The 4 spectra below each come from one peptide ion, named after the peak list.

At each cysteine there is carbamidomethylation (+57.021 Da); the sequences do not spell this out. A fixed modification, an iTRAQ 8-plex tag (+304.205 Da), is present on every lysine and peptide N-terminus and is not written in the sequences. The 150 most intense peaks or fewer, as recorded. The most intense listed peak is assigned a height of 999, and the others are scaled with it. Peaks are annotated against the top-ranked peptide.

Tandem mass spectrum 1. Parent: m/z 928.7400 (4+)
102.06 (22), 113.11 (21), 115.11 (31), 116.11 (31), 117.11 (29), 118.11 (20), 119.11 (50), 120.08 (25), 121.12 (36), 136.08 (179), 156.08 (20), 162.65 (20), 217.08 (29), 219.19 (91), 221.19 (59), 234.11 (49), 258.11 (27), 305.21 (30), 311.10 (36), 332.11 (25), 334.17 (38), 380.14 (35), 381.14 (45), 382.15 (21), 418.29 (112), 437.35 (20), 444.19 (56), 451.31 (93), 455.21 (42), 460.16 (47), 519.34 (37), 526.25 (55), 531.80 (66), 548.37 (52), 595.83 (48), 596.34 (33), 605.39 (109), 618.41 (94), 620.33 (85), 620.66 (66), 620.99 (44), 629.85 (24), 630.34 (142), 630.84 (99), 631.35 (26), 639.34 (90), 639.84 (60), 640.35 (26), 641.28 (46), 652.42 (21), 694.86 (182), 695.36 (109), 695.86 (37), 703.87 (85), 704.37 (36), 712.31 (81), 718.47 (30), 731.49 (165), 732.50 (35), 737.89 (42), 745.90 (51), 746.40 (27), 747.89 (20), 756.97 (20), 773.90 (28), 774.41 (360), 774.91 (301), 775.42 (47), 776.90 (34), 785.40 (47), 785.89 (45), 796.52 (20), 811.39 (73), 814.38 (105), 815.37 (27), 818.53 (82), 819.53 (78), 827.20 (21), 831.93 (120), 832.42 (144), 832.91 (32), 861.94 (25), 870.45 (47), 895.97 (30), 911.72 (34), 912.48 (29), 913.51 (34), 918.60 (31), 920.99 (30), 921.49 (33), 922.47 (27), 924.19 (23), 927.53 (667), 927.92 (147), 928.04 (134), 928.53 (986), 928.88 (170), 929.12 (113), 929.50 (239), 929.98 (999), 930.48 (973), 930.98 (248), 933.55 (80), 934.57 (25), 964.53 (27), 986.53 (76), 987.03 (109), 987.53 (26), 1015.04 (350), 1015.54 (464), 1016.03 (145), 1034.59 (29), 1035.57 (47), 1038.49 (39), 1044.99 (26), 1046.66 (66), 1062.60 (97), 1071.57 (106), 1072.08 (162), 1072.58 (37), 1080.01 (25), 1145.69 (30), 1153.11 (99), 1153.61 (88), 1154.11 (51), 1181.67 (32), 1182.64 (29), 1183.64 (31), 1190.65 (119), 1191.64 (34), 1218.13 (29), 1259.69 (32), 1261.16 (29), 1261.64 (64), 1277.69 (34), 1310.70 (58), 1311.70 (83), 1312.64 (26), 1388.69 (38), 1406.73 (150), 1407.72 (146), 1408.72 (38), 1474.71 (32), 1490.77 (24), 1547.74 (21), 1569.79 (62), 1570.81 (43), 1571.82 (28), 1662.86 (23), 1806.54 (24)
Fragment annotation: 814.38: y(6), 1490.77: y(9) +PFK, 745.90: y(9) 2+, 774.41: y(10) 2+ +G, 1662.86: y(11) +N[Deamidated], 831.93: y(11) 2+, 620.33: y(13) 3+ +PV, 986.53: y(14) 2+ +I, 1015.04: y(15) 2+ +G, 1071.57: y(16) 2+ +I, 1153.11: y(17) 2+ +Y, 1261.16: y(19) 2+ +SE, 418.29: b(1) +L, 519.34: b(2) +T, 618.41: b(3) +V, 731.49: b(4) +L, 818.53: b(5) +S, 933.55: b(6) +D, 1062.60: b(7) +E, 1190.65: b(8) +Q, 1277.69: b(9) +S, 1406.73: b(10) +E, 1569.79: b(11) +Y, 920.99: y(13)-H2O 2+, 1259.69: b(9)-H2O, 217.08: internal SE, 258.11: internal EQ, 334.17: internal YIG, 380.14: internal SEY, 460.16: internal SDEQ, 102.06: imm E, 136.08: imm Y, 113.11: reporter, 115.11: reporter, 116.11: reporter, 117.11: reporter, 118.11: reporter, 119.11: reporter, 121.12: reporter, 732.50: b(4) isotope, 746.40: y(9) 2+ isotope, 774.91: y(10) 2+ isotope, 775.42: y(10) 2+ 2nd isotope, 815.37: y(6) isotope, 819.53: b(5) isotope, 832.42: y(11) 2+ isotope, 921.49: y(13)-H2O 2+ isotope, 987.03: y(14) 2+ isotope, 987.53: y(14) 2+ 2nd isotope, 1015.54: y(15) 2+ isotope, 1016.03: y(15) 2+ 2nd isotope, 1072.08: y(16) 2+ isotope, 1072.58: y(16) 2+ 2nd isotope, 1191.64: b(8) isotope, 1407.72: b(10) isotope, 1408.72: b(10) 2nd isotope
Call: LTVLSDEQSEYIGIPVN[Deamidated]GPFKPDTYRY isolated at M+1
Chance of being right: 90%
Formula: C156[13C]14H260N38[15N]2O52 | Backbone bonds with an ion: 18 of 26 | Order taken from the database: P15-V16, P19-K21, P22-Y27

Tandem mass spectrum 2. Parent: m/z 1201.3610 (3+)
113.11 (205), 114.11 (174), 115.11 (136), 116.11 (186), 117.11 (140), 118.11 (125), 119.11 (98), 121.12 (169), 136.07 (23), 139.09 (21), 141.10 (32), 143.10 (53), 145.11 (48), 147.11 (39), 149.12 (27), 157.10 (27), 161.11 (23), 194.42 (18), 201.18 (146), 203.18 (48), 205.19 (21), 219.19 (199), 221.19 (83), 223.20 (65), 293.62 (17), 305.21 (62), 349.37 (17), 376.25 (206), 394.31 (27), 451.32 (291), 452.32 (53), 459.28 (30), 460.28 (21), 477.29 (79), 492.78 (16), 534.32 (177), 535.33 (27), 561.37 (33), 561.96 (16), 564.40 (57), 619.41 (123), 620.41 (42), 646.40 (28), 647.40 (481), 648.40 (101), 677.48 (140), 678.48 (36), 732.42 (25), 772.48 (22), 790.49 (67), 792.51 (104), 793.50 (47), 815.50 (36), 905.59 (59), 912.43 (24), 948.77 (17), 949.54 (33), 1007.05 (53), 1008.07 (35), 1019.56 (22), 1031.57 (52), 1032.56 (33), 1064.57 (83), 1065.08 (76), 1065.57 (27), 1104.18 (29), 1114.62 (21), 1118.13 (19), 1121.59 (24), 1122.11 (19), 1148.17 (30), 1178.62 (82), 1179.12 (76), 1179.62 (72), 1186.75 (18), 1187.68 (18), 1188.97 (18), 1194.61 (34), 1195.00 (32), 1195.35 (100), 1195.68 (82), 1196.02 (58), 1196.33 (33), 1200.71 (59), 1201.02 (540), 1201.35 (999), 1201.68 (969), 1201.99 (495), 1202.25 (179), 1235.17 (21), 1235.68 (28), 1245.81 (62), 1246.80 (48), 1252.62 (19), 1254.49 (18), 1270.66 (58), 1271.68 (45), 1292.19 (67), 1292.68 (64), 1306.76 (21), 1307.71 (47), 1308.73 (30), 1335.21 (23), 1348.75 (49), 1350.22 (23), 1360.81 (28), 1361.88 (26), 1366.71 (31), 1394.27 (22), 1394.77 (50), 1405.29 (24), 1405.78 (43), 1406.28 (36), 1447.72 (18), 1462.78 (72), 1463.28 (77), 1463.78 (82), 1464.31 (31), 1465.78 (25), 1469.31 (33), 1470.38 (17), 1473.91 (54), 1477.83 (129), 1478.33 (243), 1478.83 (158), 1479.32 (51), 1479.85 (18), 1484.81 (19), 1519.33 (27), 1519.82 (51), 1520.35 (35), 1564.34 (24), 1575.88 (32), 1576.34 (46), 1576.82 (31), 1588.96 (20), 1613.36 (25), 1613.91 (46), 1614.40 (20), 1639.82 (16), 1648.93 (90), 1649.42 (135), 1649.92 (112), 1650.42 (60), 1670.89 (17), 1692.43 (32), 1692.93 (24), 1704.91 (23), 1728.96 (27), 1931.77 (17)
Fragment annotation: 451.32: y(1) +K, 564.40: y(2) +I, 677.48: y(3) +L, 792.51: y(4) +D, 905.59: y(5) +I, 1245.81: y(8) +LNL, 1360.81: y(9) +D, 1473.91: y(10) +L, 1588.96: y(11) +D, 1477.83: y(21) 2+, 376.25: b(1) +A, 477.29: b(2) +T, 534.32: b(3) +G, 647.40: b(4) +I, 815.50: b(6) +PA, 1031.57: b(8) +SE, 1194.61: b(9) +Y, 1307.71: b(10) +L, 1394.77: b(11) +S, 1465.78: b(12) +A, 949.54: b(13) 2+ +K, 1007.05: b(14) 2+ +D, 1064.57: b(15) 2+ +D, 1178.62: b(17) 2+ +LD, 1235.17: b(18) 2+ +L, 1292.19: b(19) 2+ +N, 1348.75: b(20) 2+ +L, 1405.29: b(21) 2+ +I, 1462.78: b(22) 2+ +D, 1519.33: b(23) 2+ +L, 1575.88: b(24) 2+ +I, 1469.31: y(21)-NH3 2+, 459.28: b(2)-H2O, 619.41: a(4), 1195.00: parent-H2O 3+, 1195.35: parent-NH3 3+, 1201.02: parent 3+, 136.07: imm Y, 305.21: cleaved tag, 113.11: reporter, 114.11: reporter, 115.11: reporter, 116.11: reporter, 117.11: reporter, 118.11: reporter, 119.11: reporter, 121.12: reporter, 452.32: y(1) isotope, 620.41: a(4) isotope, 648.40: b(4) isotope, 678.48: y(3) isotope, 1065.08: b(15) 2+ isotope, 1179.12: b(17) 2+ isotope, 1179.62: b(17) 2+ 2nd isotope, 1195.68: parent-NH3 3+ isotope, 1196.02: parent-NH3 3+ 2nd isotope, 1201.35: parent 3+ isotope, 1201.68: parent 3+ 2nd isotope, 1235.68: b(18) 2+ isotope, 1292.68: b(19) 2+ isotope, 1405.78: b(21) 2+ isotope, 1406.28: b(21) 2+ 2nd isotope, 1463.28: b(22) 2+ isotope, 1463.78: b(22) 2+ 2nd isotope, 1478.33: y(21) 2+ isotope, 1478.83: y(21) 2+ 2nd isotope, 1479.32: y(21) 2+ 3rd isotope, 1519.82: b(23) 2+ isotope
Call: ATGIPASEYLSAKDDLDLNLIDLIK isolated at M+1
Chance of being right: 99%
Formula: C141[13C]21H270N37[15N]3O50 | Backbone bonds with an ion: 22 of 24 | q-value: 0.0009 | Order taken from the database: P5-A6, S7-E8

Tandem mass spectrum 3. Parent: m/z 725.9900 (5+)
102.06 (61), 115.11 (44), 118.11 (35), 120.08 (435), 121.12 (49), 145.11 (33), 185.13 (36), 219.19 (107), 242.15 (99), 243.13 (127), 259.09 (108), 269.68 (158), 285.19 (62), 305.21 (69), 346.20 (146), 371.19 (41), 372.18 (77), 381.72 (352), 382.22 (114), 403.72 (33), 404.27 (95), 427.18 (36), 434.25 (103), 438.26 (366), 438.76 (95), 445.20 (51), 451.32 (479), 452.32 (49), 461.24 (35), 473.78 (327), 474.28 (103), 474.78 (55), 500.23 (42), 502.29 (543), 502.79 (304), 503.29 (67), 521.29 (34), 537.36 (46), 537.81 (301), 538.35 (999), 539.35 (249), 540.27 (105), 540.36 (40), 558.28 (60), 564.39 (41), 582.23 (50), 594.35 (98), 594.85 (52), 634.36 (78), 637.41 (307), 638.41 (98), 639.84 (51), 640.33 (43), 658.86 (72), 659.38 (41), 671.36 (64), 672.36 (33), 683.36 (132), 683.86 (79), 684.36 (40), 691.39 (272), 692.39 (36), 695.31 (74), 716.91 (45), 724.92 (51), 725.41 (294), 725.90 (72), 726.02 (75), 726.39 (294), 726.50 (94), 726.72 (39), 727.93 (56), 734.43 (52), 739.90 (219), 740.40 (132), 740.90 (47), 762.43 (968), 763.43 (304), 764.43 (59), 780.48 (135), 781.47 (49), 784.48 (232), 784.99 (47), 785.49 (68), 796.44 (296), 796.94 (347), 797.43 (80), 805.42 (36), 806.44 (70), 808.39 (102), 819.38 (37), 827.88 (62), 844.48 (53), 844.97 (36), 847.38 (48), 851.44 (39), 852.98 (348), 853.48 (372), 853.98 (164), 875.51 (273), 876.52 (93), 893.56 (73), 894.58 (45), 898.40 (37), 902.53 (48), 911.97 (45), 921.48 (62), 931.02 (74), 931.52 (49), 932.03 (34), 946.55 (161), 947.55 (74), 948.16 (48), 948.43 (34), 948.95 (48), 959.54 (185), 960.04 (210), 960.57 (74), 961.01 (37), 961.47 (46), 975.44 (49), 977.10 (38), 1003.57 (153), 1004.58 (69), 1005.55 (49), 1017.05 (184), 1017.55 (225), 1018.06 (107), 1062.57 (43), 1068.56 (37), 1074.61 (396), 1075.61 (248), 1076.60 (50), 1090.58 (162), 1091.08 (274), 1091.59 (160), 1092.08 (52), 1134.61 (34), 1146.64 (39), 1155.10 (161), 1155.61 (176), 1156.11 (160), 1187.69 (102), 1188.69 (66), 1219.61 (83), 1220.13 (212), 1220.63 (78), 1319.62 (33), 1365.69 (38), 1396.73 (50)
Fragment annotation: 451.32: y(1) +K, 538.35: y(2) +S, 269.68: y(2) 2+, 637.41: y(3) +V, 784.48: y(4) +F, 639.84: y(8) 2+, 1365.69: y(9) +S, 683.36: y(9) 2+, 739.90: y(10) 2+ +I, 796.44: y(11) 2+ +I, 852.98: y(12) 2+ +I, 902.53: y(13) 2+ +V, 931.02: y(14) 2+ +G, 959.54: y(15) 2+ +G, 1017.05: y(16) 2+ +D, 1090.58: y(17) 2+ +F, 1155.10: y(18) 2+ +E, 1219.61: y(19) 2+ +E, 434.25: b(1) +E, 521.29: b(2) +S, 634.36: b(3) +L, 691.39: b(4) +G, 762.43: b(5) +A, 875.51: b(6) +L, 946.55: b(7) +A, 1003.57: b(8) +G, 1074.61: b(9) +A, 1187.69: b(10) +I, 844.48: y(12)-NH3 2+, 734.43: a(5), 185.13: internal AL, 242.15: internal LGA, 243.13: internal IE, 259.09: internal EE, 371.19: internal GAIE, 372.18: internal IEE, 102.06: imm E, 305.21: cleaved tag, 115.11: reporter, 118.11: reporter, 121.12: reporter, 452.32: y(1) isotope, 539.35: y(2) isotope, 540.36: y(2) 2nd isotope, 638.41: y(3) isotope, 683.86: y(9) 2+ isotope, 684.36: y(9) 2+ 2nd isotope, 740.40: y(10) 2+ isotope, 740.90: y(10) 2+ 2nd isotope, 763.43: b(5) isotope, 764.43: b(5) 2nd isotope, 785.49: y(4) isotope, 796.94: y(11) 2+ isotope, 853.48: y(12) 2+ isotope, 853.98: y(12) 2+ 2nd isotope, 876.52: b(6) isotope, 931.52: y(14) 2+ isotope, 947.55: b(7) isotope, 960.04: y(15) 2+ isotope, 1004.58: b(8) isotope, 1017.55: y(16) 2+ isotope, 1018.06: y(16) 2+ 2nd isotope, 1075.61: b(9) isotope, 1091.08: y(17) 2+ isotope, 1091.59: y(17) 2+ 2nd isotope, 1155.61: y(18) 2+ isotope, 1156.11: y(18) 2+ 2nd isotope, 1188.69: b(10) isotope
Call: ESLGALAGAIEEFDGGVIIISHNNEFVSK isolated at M+1
Chance of being right: 99%
Formula: C148[13C]14H258N40[15N]2O51 | Backbone bonds with an ion: 25 of 28 | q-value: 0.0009 | Order taken from the database: H22-E25

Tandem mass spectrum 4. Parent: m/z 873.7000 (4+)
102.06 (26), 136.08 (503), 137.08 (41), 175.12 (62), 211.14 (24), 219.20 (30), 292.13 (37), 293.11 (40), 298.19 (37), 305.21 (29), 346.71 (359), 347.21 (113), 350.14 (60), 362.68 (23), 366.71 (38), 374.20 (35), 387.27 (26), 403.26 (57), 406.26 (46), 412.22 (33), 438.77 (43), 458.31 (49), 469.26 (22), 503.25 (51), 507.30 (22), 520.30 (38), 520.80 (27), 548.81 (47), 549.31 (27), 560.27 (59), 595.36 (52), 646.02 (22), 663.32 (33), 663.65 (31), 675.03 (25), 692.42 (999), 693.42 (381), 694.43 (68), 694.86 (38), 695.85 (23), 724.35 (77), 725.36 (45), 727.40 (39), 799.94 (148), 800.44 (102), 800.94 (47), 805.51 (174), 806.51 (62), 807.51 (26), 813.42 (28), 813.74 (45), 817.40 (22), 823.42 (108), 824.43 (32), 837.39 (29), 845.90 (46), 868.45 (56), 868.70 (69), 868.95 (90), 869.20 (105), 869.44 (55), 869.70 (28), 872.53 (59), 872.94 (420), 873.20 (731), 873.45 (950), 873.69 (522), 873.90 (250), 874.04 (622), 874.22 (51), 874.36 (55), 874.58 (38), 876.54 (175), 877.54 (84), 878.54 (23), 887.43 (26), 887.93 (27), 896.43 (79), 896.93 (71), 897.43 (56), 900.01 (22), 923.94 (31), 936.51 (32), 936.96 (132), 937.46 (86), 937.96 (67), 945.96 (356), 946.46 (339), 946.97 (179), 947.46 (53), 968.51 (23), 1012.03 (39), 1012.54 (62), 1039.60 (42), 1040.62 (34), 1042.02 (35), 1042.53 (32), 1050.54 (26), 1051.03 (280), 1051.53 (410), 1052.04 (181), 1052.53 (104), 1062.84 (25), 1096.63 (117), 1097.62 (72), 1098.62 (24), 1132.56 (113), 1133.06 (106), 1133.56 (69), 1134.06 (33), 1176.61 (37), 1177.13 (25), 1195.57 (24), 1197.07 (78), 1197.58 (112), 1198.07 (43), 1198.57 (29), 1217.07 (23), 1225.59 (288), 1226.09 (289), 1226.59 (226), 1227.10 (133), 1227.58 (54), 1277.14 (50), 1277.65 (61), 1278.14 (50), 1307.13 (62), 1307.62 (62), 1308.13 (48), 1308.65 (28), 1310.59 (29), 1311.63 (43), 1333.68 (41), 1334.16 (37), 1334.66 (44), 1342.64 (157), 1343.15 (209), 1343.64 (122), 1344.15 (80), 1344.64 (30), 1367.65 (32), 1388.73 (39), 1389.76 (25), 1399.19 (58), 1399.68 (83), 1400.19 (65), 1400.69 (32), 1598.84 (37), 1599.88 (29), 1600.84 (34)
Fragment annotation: 175.12: y(1) +R, 387.27: y(3) +VI, 458.31: y(4) +A, 595.36: y(5) +H, 298.19: y(5) 2+, 692.42: y(6) +P, 346.71: y(6) 2+, 805.51: y(7) +L, 403.26: y(7) 2+, 876.54: y(8) +A, 438.77: y(8) 2+, 1039.60: y(9) +Y, 520.30: y(9) 2+, 1096.63: y(10) +G, 548.81: y(10) 2+, 1388.73: y(12) +YE, 694.86: y(12) 2+, 1598.84: y(14) +PI, 799.94: y(14) 2+, 900.01: y(16) 2+ +TV, 968.51: y(17) 2+ +H, 646.02: y(17) 3+, 1012.03: y(18) 2+ +S, 675.03: y(18) 3+, 813.42: y(23) 3+, 1277.14: y(24) 2+ +D, 1333.68: y(25) 2+ +L, 406.26: b(1) +T, 507.30: b(2) +T, 724.35: b(4) +GC, 823.42: b(5) +V, 936.51: b(6) +L, 1051.53: b(7) +D, 1195.57: b(9) +SG, 1310.59: b(10) +D, 1367.65: b(11) +G, 845.90: b(14) 2+ +VSH, 896.43: b(15) 2+ +T, 945.96: b(16) 2+ +V, 1051.03: b(18) 2+ +PI, 1132.56: b(19) 2+ +Y, 1197.07: b(20) 2+ +E, 1225.59: b(21) 2+ +G, 1307.13: b(22) 2+ +Y, 1342.64: b(23) 2+ +A, 1399.19: b(24) 2+ +L, 887.43: b(15)-H2O 2+, 936.96: b(16)-H2O 2+, 1042.02: b(18)-H2O 2+, 868.45: parent-H2O 4+, 868.70: parent-NH3 4+, 211.14: internal PI, 292.13: internal GYA, 293.11: internal YE, 350.14: internal YEG, 374.20: internal PIY, 560.27: internal PIYEG, 102.06: imm E, 136.08: imm Y, 305.21: cleaved tag, 137.08: imm Y isotope, 347.21: y(6) 2+ isotope, 520.80: y(9) 2+ isotope, 549.31: y(10) 2+ isotope, 693.42: y(6) isotope, 694.43: y(6) 2nd isotope, 725.36: b(4) isotope, 800.44: y(14) 2+ isotope, 800.94: y(14) 2+ 2nd isotope, 806.51: y(7) isotope, 807.51: y(7) 2nd isotope, 824.43: b(5) isotope, 868.95: parent-NH3 4+ isotope, 869.20: parent-NH3 4+ 2nd isotope, 869.44: parent-NH3 4+ 3rd isotope, 877.54: y(8) isotope, 878.54: y(8) 2nd isotope, 887.93: b(15)-H2O 2+ isotope, 896.93: b(15) 2+ isotope, 897.43: b(15) 2+ 2nd isotope, 937.46: b(16)-H2O 2+ isotope, 937.96: b(16)-H2O 2+ 2nd isotope, 946.46: b(16) 2+ isotope, 946.97: b(16) 2+ 2nd isotope, 947.46: b(16) 2+ 3rd isotope, 1012.54: y(18) 2+ isotope, 1042.53: b(18)-H2O 2+ isotope, 1052.53: b(7) isotope, 1097.62: y(10) isotope, 1098.62: y(10) 2nd isotope, 1133.06: b(19) 2+ isotope, 1133.56: b(19) 2+ 2nd isotope, 1134.06: b(19) 2+ 3rd isotope, 1197.58: b(20) 2+ isotope, 1226.09: b(21) 2+ isotope, 1226.59: b(21) 2+ 2nd isotope, 1227.10: b(21) 2+ 3rd isotope, 1277.65: y(24) 2+ isotope, 1343.15: b(23) 2+ isotope, 1343.64: b(23) 2+ 2nd isotope, 1344.15: b(23) 2+ 3rd isotope, 1399.68: b(24) 2+ isotope, 1400.19: b(24) 2+ 2nd isotope, 1400.69: b(24) 2+ 3rd isotope
Call: TTGCVLDSGDGVSHTVPIYEGYALPHAVIR isolated at M+3
Chance of being right: 99%
Formula: C147[13C]7H242N41[15N]O48S | Backbone bonds with an ion: 25 of 29 | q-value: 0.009 | Order taken from the database: G3-C4, S8-G9, P17-I18, V28-I29

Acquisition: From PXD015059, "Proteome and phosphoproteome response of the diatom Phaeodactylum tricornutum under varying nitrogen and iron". The biological material was derived from Phaeodactylum tricornutum. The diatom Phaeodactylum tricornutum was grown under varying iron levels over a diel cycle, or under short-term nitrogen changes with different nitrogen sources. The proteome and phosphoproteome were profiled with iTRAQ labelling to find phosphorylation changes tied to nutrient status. Protease: trypsin. Mass spectrometer: LTQ Orbitrap Velos.